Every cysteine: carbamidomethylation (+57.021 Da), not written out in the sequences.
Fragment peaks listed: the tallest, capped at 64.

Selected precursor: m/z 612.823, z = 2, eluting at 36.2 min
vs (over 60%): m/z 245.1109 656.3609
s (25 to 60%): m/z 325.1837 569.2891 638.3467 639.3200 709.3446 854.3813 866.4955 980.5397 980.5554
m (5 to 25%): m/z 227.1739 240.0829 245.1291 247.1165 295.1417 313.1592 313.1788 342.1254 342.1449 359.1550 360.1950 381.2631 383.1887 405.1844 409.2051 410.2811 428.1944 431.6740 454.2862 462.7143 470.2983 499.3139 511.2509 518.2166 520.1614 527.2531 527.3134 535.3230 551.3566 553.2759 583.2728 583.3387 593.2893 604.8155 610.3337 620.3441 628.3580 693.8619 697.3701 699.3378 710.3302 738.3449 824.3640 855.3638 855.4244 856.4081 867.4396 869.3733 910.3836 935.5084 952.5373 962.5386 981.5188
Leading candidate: LLGSVGEPINPE [50%]; alternatively ILGSVGEPINPE [50%]
I/L variants: identical fragment masses.
Measured neutral mass: 1223.631 Da
Fragment annotation (best match): [(227.1739, "b2"), (245.1109, "y2"), (325.1837, "internal PIN"), (342.1254, "y3-NH3"), (359.1550, "y3"), (383.1887, "internal VGEP"), (470.2983, "b5"), (527.3134, "b6"), (569.2891, "y5"), (638.3467, "b7-H2O"), (656.3609, "b7"), (738.3449, "y7-NH3"), (866.4955, "b9"), (952.5373, "a10"), (962.5386, "b10-H2O"), (980.5397, "b10")]

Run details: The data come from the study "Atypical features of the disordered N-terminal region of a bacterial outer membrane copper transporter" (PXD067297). Organism: Caulobacter vibrioides NA1000. Experimental condition: strain: NA1000; medium: PYE. Digested with trypsin. Run on timsTOF Pro.